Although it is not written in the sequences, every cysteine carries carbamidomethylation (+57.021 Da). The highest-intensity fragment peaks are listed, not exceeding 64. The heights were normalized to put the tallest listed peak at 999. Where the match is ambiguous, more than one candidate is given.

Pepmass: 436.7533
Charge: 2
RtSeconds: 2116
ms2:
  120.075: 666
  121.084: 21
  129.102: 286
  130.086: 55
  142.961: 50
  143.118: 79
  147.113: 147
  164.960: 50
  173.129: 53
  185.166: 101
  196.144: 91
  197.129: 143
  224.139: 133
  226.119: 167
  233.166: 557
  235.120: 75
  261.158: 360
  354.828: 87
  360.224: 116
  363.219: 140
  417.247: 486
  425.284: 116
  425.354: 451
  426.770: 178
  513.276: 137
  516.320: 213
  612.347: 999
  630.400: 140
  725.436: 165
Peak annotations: 147.113: y1, 612.347: y5, 725.436: y6, 363.219: y6²⁺, 261.158: b2, 360.224: b3, 513.276: b4, 129.102: y1-H2O, 130.086: y1-NH3, 233.166: a2
Possible identities:
* FLVH[Oxidation]NVK - 75%

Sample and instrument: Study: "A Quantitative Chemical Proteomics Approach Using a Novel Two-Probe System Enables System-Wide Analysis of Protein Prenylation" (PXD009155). Species in the dataset: Homo sapiens and Mus musculus. Proteolysis was carried out with trypsin. For these measurements the instrument was Q Exactive.